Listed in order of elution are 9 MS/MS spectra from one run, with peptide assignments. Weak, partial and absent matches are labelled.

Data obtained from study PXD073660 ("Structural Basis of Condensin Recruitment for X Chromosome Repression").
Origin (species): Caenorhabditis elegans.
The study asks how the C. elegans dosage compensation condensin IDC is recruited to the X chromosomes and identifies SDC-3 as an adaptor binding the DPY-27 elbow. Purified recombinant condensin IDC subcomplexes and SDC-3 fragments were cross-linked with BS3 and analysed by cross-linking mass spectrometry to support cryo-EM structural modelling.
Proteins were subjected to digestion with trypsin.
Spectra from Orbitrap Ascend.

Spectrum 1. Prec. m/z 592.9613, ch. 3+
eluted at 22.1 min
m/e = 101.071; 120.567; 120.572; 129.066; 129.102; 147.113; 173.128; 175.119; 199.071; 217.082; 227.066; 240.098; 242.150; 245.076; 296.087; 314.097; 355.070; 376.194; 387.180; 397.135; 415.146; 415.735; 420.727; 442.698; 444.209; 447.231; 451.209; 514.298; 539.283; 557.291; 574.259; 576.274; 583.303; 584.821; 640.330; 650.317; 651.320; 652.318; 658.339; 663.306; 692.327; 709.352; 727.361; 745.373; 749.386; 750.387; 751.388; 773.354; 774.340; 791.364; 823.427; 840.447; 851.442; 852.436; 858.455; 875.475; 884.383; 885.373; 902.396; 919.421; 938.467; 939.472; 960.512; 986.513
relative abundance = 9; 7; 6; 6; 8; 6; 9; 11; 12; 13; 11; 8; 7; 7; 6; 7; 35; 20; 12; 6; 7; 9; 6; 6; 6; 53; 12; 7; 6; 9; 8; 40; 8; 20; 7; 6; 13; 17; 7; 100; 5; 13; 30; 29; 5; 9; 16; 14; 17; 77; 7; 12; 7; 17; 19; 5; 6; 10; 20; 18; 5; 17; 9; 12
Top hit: EK(+57.02)ELTSLQQSEASNR, 0.30; alternatively (+57.02)-EKELTSLQQSEASNR, 0.20; alternatively E(+57.02)KELTSLQQSEASNR, 0.10; alternatively EKE(+57.02)LTSLQQSEASNR, 0.10; alternatively none of these, 0.30
These differ only in where the modification sits.
Observed mass: 1775.862 Da
Ions assigned for the leading candidate: 175.119 is y1 | 376.194 is y3 | 447.231 is y4 | 576.274 is y5 | 663.306 is y6 | 791.364 is y7 | 919.421 is y8 | 444.209 is b3 | 557.291 is b4 | 658.339 is b5 | 745.373 is b6 | 858.455 is b7 | 986.513 is b8 | 773.354 is y7-H2O | 774.340 is y7-NH3 | 387.180 is y7-H2O++ | 902.396 is y8-NH3 | 451.209 is y8-H2O++ | 539.283 is b4-H2O | 640.330 is b5-H2O | 727.361 is b6-H2O | 840.447 is b7-H2O | 420.727 is b7-H2O++ | 199.071 is internal-SE-H2O | 217.082 is internal-SE | 242.150 is internal-LQ | 101.071 is immonium Q

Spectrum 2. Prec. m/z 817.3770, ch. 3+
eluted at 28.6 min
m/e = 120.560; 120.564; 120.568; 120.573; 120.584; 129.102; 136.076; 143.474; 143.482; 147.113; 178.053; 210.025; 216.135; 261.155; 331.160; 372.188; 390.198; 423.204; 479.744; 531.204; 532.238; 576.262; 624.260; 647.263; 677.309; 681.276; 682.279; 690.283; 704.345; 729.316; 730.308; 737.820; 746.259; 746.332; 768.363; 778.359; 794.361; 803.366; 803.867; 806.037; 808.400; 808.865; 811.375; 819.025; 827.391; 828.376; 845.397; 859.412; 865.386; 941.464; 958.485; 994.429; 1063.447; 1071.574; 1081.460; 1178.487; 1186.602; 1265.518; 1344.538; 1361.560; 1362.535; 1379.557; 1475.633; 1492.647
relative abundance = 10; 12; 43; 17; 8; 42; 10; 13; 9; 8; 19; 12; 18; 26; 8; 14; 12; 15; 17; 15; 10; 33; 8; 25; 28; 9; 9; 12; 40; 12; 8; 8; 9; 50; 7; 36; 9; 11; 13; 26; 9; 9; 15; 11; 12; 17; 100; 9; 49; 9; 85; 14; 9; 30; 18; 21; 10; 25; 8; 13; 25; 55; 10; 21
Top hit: SKDSNDVVILNSN(-17.03)SESTTGEENK, 0.70; alternatively none of these, 0.30
Observed mass: 2449.109 Da
Ions assigned: 147.113 is y1 | 261.155 is y2 | 390.198 is y3 | 576.262 is y5 | 677.309 is y6 | 778.359 is y7 | 865.386 is y8 | 994.429 is y9 | 1081.460 is y10 | 1178.487 is y11 | 1265.518 is y12 | 1379.557 is y13 | 690.283 is y13++ | 1492.647 is y14 | 803.366 is y15++ | 216.135 is b2 | 331.160 is b3 | 532.238 is b5 | 647.263 is b6 | 746.332 is b7 | 845.397 is b8 | 423.204 is b8++ | 958.485 is b9 | 479.744 is b9++ | 1071.574 is b10 | 129.102 is y1-H2O | 372.188 is y3-H2O | 1063.447 is y10-H2O | 624.260 is y12-H2O++ | 1361.560 is y13-H2O | 1362.535 is y13-NH3 | 681.276 is y13-H2O++ | 737.820 is y14-H2O++ | 794.361 is y15-H2O++ | 827.391 is b8-H2O | 828.376 is b8-NH3 | 941.464 is b9-NH3 | 811.375 is parent-H2O+++ | 803.867 is y15++ 13C

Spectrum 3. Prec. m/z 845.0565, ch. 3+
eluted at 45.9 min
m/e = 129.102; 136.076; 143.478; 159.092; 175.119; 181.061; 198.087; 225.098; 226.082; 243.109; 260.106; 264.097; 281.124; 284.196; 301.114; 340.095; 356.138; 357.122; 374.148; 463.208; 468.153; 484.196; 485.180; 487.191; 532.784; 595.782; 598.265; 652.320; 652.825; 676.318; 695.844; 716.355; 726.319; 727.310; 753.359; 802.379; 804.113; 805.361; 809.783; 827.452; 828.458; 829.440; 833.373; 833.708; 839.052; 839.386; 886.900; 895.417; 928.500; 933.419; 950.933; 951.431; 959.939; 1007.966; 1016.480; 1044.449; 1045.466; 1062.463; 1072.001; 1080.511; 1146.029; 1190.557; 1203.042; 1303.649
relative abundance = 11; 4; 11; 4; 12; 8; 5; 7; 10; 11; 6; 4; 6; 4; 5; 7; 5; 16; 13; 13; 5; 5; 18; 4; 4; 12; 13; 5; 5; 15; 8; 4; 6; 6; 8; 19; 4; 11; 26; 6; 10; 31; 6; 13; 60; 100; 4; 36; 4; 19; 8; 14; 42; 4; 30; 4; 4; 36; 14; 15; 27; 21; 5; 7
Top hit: QNMQLEWD(+57.02)QLKEQENVC(+57.02)QR, 0.90
Elemental formula: C104H165N33O37S2 | Explained intensity: 78% | From protein: Chromosome condensation protein dpy-27 (dpy-27, P48996) | Observed mass: 2532.148 Da | Order taken from the database: N15-V16, C17-Q18
Ions assigned: 175.119 is y1 | 463.208 is y3 | 676.318 is y5 | 805.361 is y6 | 933.419 is y7 | 1062.463 is y8 | 1190.557 is y9 | 595.782 is y9++ | 1303.649 is y10 | 652.320 is y10++ | 716.355 is y11++ | 802.379 is y12++ | 895.417 is y13++ | 959.939 is y14++ | 1016.480 is y15++ | 1080.511 is y16++ | 1146.029 is y17++ | 1203.042 is y18++ | 243.109 is b2 | 374.148 is b3 | 1044.449 is y8-H2O | 886.900 is y13-NH3++ | 950.933 is y14-H2O++ | 951.431 is y14-NH3++ | 1007.966 is y15-NH3++ | 1072.001 is y16-NH3++ | 225.098 is b2-H2O | 226.082 is b2-NH3 | 356.138 is b3-H2O | 357.122 is b3-NH3 | 484.196 is b4-H2O | 485.180 is b4-NH3 | 598.265 is b5-NH3 | 726.319 is b6-H2O | 727.310 is b6-NH3 | 839.052 is parent-H2O+++ | 839.386 is parent-NH3+++ | 260.106 is internal-MQ | 301.114 is internal-D(+57.02)Q | 487.191 is internal-WD(+57.02)Q | 159.092 is immonium W | 652.825 is y10++ 13C

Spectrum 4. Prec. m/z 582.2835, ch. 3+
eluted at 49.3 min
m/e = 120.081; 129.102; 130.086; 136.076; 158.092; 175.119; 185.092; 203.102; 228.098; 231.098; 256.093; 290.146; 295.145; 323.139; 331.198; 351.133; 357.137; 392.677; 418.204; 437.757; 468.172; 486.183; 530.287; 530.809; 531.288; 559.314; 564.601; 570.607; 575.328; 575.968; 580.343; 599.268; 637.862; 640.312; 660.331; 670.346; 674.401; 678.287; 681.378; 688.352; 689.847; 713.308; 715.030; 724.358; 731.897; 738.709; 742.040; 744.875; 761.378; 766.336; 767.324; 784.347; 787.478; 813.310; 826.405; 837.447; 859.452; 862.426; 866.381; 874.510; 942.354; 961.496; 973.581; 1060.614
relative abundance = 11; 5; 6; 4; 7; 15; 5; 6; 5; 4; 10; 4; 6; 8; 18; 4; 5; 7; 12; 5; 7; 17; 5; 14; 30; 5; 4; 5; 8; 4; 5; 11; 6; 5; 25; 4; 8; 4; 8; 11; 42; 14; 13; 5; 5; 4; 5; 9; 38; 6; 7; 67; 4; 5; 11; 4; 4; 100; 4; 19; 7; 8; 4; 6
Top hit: (+26.02)-DNTELNAVTTELQDR, 0.85; alternatively none of these, 0.15
Explained intensity: 56% | From protein: Chromosome condensation protein dpy-27 (dpy-27, P48996) | Observed mass: 1743.829 Da | Order taken from the database: D1-N2
Ions assigned: 175.119 is y1 | 290.146 is y2 | 418.204 is y3 | 531.288 is y4 | 660.331 is y5 | 761.378 is y6 | 862.426 is y7 | 961.496 is y8 | 256.093 is b2 | 357.137 is b3 | 486.183 is b4 | 599.268 is b5 | 713.308 is b6 | 784.347 is b7 | 158.092 is y1-NH3 | 468.172 is b4-H2O | 766.336 is b7-H2O | 767.324 is b7-NH3 | 866.381 is b8-NH3 | 228.098 is a2 | 185.092 is internal-TT-H2O | 203.102 is internal-TT | 231.098 is internal-TE

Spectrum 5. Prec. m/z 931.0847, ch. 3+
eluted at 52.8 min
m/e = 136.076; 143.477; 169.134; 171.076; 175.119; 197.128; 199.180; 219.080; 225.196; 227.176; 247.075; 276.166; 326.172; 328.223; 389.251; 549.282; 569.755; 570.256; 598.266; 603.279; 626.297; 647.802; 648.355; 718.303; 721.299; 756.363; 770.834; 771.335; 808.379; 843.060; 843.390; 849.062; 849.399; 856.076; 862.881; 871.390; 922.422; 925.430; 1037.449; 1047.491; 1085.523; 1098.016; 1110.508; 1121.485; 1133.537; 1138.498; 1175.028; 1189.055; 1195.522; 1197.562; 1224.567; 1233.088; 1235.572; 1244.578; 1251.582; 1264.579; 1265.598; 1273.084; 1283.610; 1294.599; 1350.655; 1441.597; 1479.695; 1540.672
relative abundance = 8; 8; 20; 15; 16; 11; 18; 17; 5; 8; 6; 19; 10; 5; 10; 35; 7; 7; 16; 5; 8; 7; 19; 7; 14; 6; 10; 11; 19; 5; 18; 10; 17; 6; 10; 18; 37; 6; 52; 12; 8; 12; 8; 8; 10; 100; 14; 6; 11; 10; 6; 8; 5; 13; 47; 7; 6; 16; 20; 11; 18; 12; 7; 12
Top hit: DMPVENYDK(+57.02)YEVLTDNC(+57.02)VC(+57.02)ITR, 0.50; alternatively DMPVENYD(+57.02)KYEVLTDNC(+57.02)VC(+57.02)ITR, 0.20; alternatively none of these, 0.30
These differ only in where the modification sits.
Observed mass: 2790.232 Da
Ions assigned for the leading candidate: 175.119 is y1 | 276.166 is y2 | 389.251 is y3 | 549.282 is y4 | 648.355 is y5 | 808.379 is y6 | 922.422 is y7 | 1037.449 is y8 | 1138.498 is y9 | 569.755 is y9++ | 1251.582 is y10 | 626.297 is y10++ | 1350.655 is y11 | 1479.695 is y12 | 1110.508 is y17++ | 1175.028 is y18++ | 1224.567 is y19++ | 1273.084 is y20++ | 849.062 is y20+++ | 247.075 is b2 | 1441.597 is b11 | 721.299 is b11++ | 1540.672 is b12 | 770.834 is b12++ | 1121.485 is y9-NH3 | 1264.579 is y20-NH3++ | 219.080 is a2 | 169.134 is internal-PV-CO | 197.128 is internal-PV | 326.172 is internal-PVE | 603.279 is internal-PVENY | 718.303 is internal-PVENYD | 136.076 is immonium Y | 570.256 is y9++ 13C | 771.335 is b12++ 13C | 849.399 is y20+++ 13C

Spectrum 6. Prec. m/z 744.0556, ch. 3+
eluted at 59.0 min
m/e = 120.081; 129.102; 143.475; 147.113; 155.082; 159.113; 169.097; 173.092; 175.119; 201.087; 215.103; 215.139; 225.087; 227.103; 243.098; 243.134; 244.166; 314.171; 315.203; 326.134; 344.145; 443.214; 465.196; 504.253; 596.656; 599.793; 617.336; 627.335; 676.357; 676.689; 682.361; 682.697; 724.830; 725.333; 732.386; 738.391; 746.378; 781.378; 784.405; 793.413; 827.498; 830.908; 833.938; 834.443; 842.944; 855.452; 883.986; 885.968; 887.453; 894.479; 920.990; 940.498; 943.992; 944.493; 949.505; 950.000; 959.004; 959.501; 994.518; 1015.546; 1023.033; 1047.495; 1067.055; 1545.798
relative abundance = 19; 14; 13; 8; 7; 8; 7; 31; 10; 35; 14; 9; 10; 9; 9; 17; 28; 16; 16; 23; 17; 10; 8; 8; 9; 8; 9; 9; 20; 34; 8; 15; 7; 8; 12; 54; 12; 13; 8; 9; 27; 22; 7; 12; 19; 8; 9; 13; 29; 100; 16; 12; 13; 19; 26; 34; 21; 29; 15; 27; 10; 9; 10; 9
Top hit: AEIEPEIDLSNGLSNVVIAPK with a sodium ion in place of a proton (+21.982 Da); the site is not settled, 0.40; alternatively none of these, 0.60
Observed mass: 2229.145 Da
Ions assigned: 147.113 is y1 | 244.166 is y2 | 315.203 is y3 | 827.498 is y8 | 894.479 is y17++ | 959.004 is y18++ | 1015.546 is y19++ | 201.087 is b2 | 314.171 is b3 | 443.214 is b4 | 129.102 is y1-H2O | 885.968 is y17-NH3++ | 950.000 is y18-H2O++ | 173.092 is a2 | 959.501 is y18++ 13C

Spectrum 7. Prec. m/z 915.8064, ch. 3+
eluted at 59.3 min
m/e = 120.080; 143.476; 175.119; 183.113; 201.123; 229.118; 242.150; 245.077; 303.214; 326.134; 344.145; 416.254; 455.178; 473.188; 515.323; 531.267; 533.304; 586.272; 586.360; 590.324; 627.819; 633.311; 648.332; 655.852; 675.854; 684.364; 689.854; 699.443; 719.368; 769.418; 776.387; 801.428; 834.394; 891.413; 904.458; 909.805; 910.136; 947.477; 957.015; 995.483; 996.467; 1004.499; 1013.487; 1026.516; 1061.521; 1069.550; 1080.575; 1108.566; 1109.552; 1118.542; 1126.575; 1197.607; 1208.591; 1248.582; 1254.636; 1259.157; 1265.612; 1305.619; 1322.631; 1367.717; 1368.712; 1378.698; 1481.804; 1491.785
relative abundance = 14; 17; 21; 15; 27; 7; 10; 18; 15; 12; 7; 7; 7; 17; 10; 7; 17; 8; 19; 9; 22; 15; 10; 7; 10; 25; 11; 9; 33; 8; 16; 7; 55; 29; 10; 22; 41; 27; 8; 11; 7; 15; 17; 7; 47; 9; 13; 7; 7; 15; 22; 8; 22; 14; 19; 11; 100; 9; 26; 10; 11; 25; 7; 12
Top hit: EVDEINK(+57.02)QLQLLGFNIDADTEKR, 0.70; alternatively none of these, 0.30
Observed mass: 2744.397 Da
Ions assigned: 175.119 is y1 | 303.214 is y2 | 533.304 is y4 | 648.332 is y5 | 719.368 is y6 | 834.394 is y7 | 947.477 is y8 | 1061.521 is y9 | 531.267 is y9++ | 1208.591 is y10 | 1265.612 is y11 | 633.311 is y11++ | 1378.698 is y12 | 689.854 is y12++ | 1491.785 is y13 | 1080.575 is y18++ | 801.428 is y20+++ | 1259.157 is y21++ | 229.118 is b2 | 344.145 is b3 | 473.188 is b4 | 586.272 is b5 | 1013.487 is b8 | 1126.575 is b9 | 1254.636 is b10 | 627.819 is b10++ | 1367.717 is b11 | 684.364 is b11++ | 769.418 is b13++ | 1248.582 is y11-NH3 | 326.134 is b3-H2O | 455.178 is b4-H2O | 995.483 is b8-H2O | 996.467 is b8-NH3 | 1108.566 is b9-H2O | 1109.552 is b9-NH3 | 675.854 is b11-NH3++ | 201.123 is a2 | 909.805 is parent-H2O+++ | 910.136 is parent-NH3+++ | 242.150 is internal-QL | 245.077 is internal-DE | 120.080 is immonium F | 1368.712 is b11 13C

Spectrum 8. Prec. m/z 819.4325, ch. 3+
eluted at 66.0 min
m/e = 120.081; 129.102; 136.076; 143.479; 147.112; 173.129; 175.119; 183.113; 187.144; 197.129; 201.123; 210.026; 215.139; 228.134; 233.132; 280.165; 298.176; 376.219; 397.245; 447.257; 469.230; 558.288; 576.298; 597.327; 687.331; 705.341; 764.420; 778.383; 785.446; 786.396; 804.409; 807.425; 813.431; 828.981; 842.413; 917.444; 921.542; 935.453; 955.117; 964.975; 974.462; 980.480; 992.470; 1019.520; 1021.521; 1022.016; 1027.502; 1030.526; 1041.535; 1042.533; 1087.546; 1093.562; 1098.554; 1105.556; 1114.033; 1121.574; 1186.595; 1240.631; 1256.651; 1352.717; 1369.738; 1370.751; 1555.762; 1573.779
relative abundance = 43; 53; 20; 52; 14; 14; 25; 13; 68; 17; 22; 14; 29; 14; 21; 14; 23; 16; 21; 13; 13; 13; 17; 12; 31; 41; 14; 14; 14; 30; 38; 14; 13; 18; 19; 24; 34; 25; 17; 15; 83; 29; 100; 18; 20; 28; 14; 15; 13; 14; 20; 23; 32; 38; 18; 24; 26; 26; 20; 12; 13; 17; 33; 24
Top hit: none found
Observed mass: 2455.276 Da

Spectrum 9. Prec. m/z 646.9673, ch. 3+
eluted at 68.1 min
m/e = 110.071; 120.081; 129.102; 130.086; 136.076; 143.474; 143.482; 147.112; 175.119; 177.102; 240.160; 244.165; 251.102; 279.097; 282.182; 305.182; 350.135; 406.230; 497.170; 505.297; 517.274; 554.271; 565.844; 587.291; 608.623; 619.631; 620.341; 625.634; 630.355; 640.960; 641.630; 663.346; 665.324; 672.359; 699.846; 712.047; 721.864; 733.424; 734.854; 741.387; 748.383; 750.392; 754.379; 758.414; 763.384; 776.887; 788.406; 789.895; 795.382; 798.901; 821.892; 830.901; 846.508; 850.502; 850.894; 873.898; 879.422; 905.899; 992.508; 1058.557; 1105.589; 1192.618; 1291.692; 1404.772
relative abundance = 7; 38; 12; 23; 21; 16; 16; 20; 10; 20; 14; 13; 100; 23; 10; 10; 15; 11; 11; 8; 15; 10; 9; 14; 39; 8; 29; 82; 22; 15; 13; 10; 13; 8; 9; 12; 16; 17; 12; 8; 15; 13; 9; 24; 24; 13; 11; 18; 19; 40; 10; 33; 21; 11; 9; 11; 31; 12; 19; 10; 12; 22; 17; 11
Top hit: none found
Observed mass: 1937.880 Da